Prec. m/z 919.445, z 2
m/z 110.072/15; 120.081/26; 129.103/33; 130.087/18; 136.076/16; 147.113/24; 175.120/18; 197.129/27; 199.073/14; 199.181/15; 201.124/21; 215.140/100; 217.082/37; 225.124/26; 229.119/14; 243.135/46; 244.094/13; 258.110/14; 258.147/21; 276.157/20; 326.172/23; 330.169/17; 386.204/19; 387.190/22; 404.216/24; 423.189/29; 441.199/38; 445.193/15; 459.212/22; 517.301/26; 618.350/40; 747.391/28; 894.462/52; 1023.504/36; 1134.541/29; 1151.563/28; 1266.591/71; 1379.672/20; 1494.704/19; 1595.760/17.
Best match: ELTDLN[Deamidated]QEFETLQEK
P(correct): 0.99
Close rivals: none
Elemental formula: C79H124N18O32
Calculated mass: 1836.8629 Da
Protein: Laminin subunit alpha-3 (LAMA3, Q16787)
Residues: 1894-1908
Organism: Homo sapiens
Measured neutral mass: 1836.875 Da
Annotation: [(120.081, "immonium F"), (129.103, "y1-H2O"), (130.087, "y1-NH3"), (147.113, "y1"), (199.073, "internal-TD-H2O"), (201.124, "internal-DL-CO"), (215.140, "a2"), (217.082, "internal-TD"), (225.124, "b2-H2O"), (229.119, "internal-DL"), (243.135, "b2"), (244.094, "internal-N[Deamidated]Q"), (258.110, "internal-QE"), (258.147, "y2-H2O"), (276.157, "y2"), (326.172, "b3-H2O"), (330.169, "internal-LTD"), (386.204, "y3-H2O"), (387.190, "y3-NH3"), (404.216, "y3"), (441.199, "b4-H2O"), (445.193, "internal-TDLN[Deamidated]"), (459.212, "b4"), (517.301, "y4"), (618.350, "y5"), (747.391, "y6"), (894.462, "y7"), (1023.504, "y8"), (1134.541, "y9-NH3"), (1151.563, "y9"), (1266.591, "y10"), (1379.672, "y11"), (1494.704, "y12"), (1595.760, "y13")]

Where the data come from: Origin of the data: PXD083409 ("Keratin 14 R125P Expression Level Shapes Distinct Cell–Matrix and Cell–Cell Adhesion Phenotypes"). The sample originates from Homo sapiens. Sample conditions: material: integrin adhesion complexes from keratinocytes; time: 72 h culture; extract: DTBP-crosslinked integrin adhesion complex isolation, in-gel trypsin digestion. Digestion of the proteins employed trypsin. MS used: Q Exactive HF.